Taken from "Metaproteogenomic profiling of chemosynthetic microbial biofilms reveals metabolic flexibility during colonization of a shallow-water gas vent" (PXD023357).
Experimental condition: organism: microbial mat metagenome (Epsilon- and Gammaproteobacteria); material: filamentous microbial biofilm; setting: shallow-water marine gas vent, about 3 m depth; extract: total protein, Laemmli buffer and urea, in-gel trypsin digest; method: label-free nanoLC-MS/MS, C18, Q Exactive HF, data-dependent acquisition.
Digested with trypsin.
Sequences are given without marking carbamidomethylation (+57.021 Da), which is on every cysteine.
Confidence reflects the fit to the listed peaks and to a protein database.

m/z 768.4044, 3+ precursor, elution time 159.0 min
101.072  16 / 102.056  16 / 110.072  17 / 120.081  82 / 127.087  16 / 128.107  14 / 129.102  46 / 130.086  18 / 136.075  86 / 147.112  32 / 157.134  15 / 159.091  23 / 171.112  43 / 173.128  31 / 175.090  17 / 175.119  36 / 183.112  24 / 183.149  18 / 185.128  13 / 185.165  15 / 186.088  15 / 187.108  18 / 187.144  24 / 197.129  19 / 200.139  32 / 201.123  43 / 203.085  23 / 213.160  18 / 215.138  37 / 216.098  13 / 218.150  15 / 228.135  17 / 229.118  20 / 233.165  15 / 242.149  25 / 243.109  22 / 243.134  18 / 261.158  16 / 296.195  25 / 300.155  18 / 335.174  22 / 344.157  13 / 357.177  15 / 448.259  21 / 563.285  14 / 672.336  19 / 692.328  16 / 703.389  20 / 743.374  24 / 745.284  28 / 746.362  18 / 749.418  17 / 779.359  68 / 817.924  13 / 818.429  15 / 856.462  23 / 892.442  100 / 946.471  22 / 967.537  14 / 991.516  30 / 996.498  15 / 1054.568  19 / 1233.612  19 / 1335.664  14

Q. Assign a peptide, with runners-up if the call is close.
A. AMLQDIAILTGGQVISEDLGMK, very high

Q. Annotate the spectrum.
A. 101.072 (Q immonium), 102.056 (E immonium), 129.102 (y1-H2O), 130.086 (y1-NH3), 147.112 (y1), 175.090 (a2), 203.085 (b2), 216.098 (TGG internal), 243.109 (GGQ internal), 300.155 (DIA internal), 335.174 (y3), 344.157 (TGGQ internal), 357.177 (LQD internal), 448.259 (y4), 563.285 (y5), 672.336 (b6), 692.328 (y6), 743.374 (b7), 779.359 (y7), 856.462 (b8), 892.442 (y8), 991.516 (y9), 1233.612 (y12)

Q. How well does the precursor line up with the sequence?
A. Taking 768.4044 as the calculated m/z, the error equals +0.1 ppm.

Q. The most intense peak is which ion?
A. The ion observed at m/z 892.442 is y8. It represents the last 8 residues (ISEDLGMK), charge 1+.

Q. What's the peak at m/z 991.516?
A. Peak at m/z 991.516, assigned y9: the last 9 residues (VISEDLGMK), charge 1+.

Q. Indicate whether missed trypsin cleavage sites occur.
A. No, none.